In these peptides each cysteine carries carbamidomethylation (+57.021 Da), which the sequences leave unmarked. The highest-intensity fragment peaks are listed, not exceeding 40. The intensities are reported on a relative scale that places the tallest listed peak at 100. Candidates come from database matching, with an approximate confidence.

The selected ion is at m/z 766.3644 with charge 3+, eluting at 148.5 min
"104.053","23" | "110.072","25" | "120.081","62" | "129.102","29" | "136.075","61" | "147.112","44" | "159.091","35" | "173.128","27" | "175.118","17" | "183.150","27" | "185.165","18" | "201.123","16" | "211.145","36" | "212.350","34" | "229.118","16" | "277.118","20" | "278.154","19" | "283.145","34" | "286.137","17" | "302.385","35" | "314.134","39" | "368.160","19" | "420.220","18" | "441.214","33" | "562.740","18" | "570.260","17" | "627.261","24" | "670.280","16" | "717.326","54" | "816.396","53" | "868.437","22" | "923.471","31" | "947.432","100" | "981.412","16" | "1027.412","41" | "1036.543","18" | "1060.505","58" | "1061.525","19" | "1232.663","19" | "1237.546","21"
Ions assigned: y7 = 947.432, imm(F) = 120.081, imm(Y) = 136.075, y8 = 1060.505, y5 = 717.326, y6 = 816.396, y1 = 147.112, b9 = 1027.412, int(PL) = 211.145, a2 = 283.145, y3 = 441.214, y1-H2O = 129.102, int(PL-CO) = 183.150, b5 = 627.261, imm(M) = 104.053, b11 = 1237.546, y4-NH3++ = 277.118, y8 isotope = 1061.525, y2 = 278.154, b3 = 368.160, int(VEG) = 286.137, y4 = 570.260, int(VE-CO) = 201.123, int(VE) = 229.118
Proposed sequence: FYGVCVEGDPLIMVFEYMK
Match probability: 99%
Modifications: only the fixed ones; Calculated mass: 2296.0618 Da; Error: +4.2 ppm; Matched intensity: 69%; Observed mass: 2296.071 Da

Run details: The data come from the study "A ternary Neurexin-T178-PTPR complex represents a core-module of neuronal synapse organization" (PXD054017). Species in the dataset: Mus musculus and Rattus norvegicus. Experimental condition: material: brain membrane fraction; treatment: none (input membranes); method: Q Exactive HF-X, HCD top25. Cleaved with trypsin. Precursor fragmentation: HCD.